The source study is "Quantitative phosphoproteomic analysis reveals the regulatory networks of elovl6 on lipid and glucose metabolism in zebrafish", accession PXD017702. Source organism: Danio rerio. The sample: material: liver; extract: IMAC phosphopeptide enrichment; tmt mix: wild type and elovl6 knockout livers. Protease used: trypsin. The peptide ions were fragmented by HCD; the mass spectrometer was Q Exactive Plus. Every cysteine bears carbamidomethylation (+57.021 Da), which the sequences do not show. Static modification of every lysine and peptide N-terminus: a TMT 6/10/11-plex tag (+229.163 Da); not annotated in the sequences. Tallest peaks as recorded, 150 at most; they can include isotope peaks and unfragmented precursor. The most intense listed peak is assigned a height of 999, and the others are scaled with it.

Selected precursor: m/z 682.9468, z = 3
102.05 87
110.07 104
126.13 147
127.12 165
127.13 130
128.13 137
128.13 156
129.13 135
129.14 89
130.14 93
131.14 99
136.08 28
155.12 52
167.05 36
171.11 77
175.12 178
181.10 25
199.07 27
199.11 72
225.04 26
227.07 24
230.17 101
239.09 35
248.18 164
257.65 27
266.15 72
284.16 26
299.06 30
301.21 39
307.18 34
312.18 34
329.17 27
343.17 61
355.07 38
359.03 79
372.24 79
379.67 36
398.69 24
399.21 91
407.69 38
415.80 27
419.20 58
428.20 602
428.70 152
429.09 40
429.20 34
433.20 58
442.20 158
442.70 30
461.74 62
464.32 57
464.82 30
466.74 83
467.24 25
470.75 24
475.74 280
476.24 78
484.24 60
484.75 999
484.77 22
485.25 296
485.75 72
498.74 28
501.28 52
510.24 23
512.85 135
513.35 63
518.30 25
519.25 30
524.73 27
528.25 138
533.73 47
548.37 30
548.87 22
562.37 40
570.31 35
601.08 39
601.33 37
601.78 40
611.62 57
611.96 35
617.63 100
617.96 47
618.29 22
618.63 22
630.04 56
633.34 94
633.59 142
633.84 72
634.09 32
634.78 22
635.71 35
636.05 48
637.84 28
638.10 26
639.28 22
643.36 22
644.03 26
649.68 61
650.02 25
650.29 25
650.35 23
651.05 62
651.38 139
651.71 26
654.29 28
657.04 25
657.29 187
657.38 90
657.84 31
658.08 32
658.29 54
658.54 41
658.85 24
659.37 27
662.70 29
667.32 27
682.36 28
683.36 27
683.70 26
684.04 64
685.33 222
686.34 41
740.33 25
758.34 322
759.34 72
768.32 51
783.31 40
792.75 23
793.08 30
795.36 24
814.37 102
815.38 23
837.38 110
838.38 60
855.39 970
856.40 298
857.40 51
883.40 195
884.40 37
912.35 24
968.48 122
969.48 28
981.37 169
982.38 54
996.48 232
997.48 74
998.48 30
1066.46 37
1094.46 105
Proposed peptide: AAES[Phospho]DES[Phospho]LPTEESHR - near certain
Elemental formula: C74[13C]4H126N21[15N]O38P2
Mass error: +0.1 ppm
Explained intensity: 63%
Bond coverage: 13 of 14
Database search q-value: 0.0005
Measured neutral mass: 2045.819 Da
Marked peaks: y1 175.12 | y2 312.18 | y3 399.21 | y4 528.25 | y5 657.29 | y6 758.34 | y6(2+) 379.67 | y7 855.39 | y7(2+) 428.20 | y8 968.48 | y8(2+) 484.75 | b1 301.21 | b2 372.24 | b3 501.28 | b5 783.31 | b6 912.35 | y4-18 510.24 | y5-18 639.28 | y6-18 740.33 | y7-18 837.38 | y7-18(2+) 419.20 | y8-18(2+) 475.74 | y9-98(2+) 519.25 | b4-98 570.31 | b5-98 685.33 | b6-98 814.37 | b7-98 981.37 | b8-98 1094.46 | precursor-98(3+) 650.29 | int(PT-28) 171.11 | int(PT-18) 181.10 | int(PT) 199.11 | Imm-E 102.05 | Imm-H 110.07 | cleaved tag 230.17 | reporter ion 126.13 | reporter ion 127.12 | reporter ion 127.13 | reporter ion 128.13 | reporter ion 128.13 | reporter ion 129.13 | reporter ion 129.14 | reporter ion 130.14 | reporter ion 131.14 | y7(2+)+i 428.70 | y7(2+)+2i 429.20 | y8-18(2+)+i 476.24 | y8(2+)+i 485.25 | y8(2+)+2i 485.75 | b5-98+i 686.34 | y6+i 759.34 | b6-98+i 815.38 | y7+i 856.40 | y7+2i 857.40 | y8+i 969.48 | b7-98+i 982.38